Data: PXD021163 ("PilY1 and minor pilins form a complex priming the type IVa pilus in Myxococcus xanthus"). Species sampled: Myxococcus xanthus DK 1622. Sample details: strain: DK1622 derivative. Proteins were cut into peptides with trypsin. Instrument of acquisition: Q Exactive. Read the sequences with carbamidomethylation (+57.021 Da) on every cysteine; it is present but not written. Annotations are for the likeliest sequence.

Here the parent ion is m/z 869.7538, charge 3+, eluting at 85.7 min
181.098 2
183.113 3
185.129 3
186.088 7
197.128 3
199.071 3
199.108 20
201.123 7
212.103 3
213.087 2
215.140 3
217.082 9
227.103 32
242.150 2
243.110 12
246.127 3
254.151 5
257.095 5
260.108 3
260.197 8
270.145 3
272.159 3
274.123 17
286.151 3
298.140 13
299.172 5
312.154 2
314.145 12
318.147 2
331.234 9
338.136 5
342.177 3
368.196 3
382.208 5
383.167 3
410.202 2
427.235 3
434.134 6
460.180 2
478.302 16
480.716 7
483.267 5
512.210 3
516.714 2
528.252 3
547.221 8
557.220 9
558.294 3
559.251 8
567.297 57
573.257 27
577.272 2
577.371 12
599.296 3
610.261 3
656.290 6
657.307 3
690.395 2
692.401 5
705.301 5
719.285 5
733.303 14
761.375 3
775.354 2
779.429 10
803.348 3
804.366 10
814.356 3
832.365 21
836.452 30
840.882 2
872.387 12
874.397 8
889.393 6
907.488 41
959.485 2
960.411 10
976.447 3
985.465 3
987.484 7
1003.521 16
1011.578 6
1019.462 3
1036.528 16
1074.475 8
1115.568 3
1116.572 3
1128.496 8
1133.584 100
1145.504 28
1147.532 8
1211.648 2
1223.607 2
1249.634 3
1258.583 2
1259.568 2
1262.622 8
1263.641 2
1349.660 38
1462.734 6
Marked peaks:
y2 +LK 260.197
y3 +A 331.234
y4 +F 478.302
y5 +V 577.371
y6 +D 692.401
y7 +S 779.429
y8 +G 836.452
y9 +A 907.488
y10 +E 1036.528
y11 +P 1133.584
y11 2+ 567.297
y12 +E 1262.622
y13 +S 1349.660
y14 +I 1462.734
b2 +LC 274.123
b5 +SGE 547.221
b6 +W 733.303
b7 +V 832.365
b8 +G 889.393
b10 +AN 1074.475
b11 +A 1145.504
b12 +I 1258.583
y11-H2O 1115.568
y11-H2O 2+ 558.294
b7-H2O 814.356
a2 246.127
a6 705.301
a7 804.366
int(IS-H2O) 183.113
int(AI) 185.129
int(AN) 186.088
int(SE-H2O) 199.071
int(EP-CO) 199.108
int(IS) 201.123
int(SE) 217.082
int(EP) 227.103
int(GAN) 243.110
int(AIS-H2O) 254.151
int(AIS) 272.159
int(PEA) 298.140
int(NAI) 299.172
int(GANA) 314.145
int(VGAN) 342.177
int(CSGE) 434.134
int(SGEW) 460.180
int(PEAGSD) 557.220
y11-H2O iso1 1116.572
Leading candidate: LCSGEWVGANAISEPEAGSDVFALK, confident
Modifications: only the fixed ones; Chemical formula: C114H175N29O39S; Calculated mass: 2606.2323 Da; Precursor mass error: +2.8 ppm; Explained intensity: 73%; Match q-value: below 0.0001; Protein: Acyl-CoA dehydrogenase (MXAN_4304, Q1D4E4); Residues the ladder does not order: L1-C2, S3-E5, A9-N10, L24-K25